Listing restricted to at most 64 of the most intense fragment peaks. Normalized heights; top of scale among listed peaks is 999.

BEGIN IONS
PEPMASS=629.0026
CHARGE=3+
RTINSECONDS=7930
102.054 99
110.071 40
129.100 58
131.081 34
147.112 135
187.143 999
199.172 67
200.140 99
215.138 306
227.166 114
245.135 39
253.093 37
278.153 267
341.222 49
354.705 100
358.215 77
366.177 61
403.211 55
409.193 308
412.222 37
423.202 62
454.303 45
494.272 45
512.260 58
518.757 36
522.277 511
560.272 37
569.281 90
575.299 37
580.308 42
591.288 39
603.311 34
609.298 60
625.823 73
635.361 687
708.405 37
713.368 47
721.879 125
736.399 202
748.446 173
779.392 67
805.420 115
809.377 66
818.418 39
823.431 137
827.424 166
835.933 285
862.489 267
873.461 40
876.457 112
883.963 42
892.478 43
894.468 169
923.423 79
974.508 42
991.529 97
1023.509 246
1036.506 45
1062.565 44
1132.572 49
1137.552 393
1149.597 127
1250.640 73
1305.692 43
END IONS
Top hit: TLIDHGVSAENIILMMK - very high
Chemical formula: C82H141N21O25S2; Calculated mass: 1883.9849 Da; Error: +0.6 ppm; Explained intensity: 87%; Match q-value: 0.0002; Precursor neutral mass: 1883.986 Da; Termini: one end was not made by the enzyme; Order not fixed by the main ion series: G6-V7
Assigned peaks:
| m/z | ion |
|---|---|
| 102.054 | E immonium |
| 110.071 | H immonium |
| 147.112 | y1 |
| 187.143 | a2 |
| 215.138 | b2 |
| 253.093 | int(DH) |
| 278.153 | y2 |
| 358.215 | int(ILM) |
| 366.177 | int(IDH) |
| 403.211 | b8-H2O^2+ |
| 409.193 | y3 |
| 412.222 | b8^2+ |
| 423.202 | int(IDHG) |
| 454.303 | int(NIIL) |
| 512.260 | b10^2+ |
| 522.277 | y4 |
| 560.272 | b11-H2O^2+ |
| 569.281 | b11^2+ |
| 575.299 | y10^2+ |
| 580.308 | b5 |
| 625.823 | b12^2+ |
| 635.361 | y5 |
| 708.405 | a7 |
| 713.368 | y13-NH3^2+ |
| 721.879 | y13^2+ |
| 736.399 | b7 |
| 748.446 | y6 |
| 779.392 | y14^2+ |
| 805.420 | b8-H2O |
| 823.431 | b8 |
| 827.424 | y15-NH3^2+ |
| 835.933 | y15^2+ |
| 862.489 | y7 |
| 876.457 | b9-H2O |
| 883.963 | y16-NH3^2+ |
| 892.478 | y16^2+ |
| 894.468 | b9 |
| 974.508 | y8-NH3 |
| 991.529 | y8 |
| 1023.509 | b10 |
| 1062.565 | y9 |
| 1132.572 | y10-NH3 |
| 1137.552 | b11 |
| 1149.597 | y10 |
| 1250.640 | b12 |
| 1305.692 | y12 |

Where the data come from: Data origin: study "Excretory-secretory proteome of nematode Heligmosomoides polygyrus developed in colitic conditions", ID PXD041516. Biological source: Heligmosomoides polygyrus bakeri. Conditions of this sample: material: excretory-secretory products; time: L4 stage (6 days post infection). The peptides result from digestion with trypsin. Instrument for these spectra: LTQ Orbitrap Elite.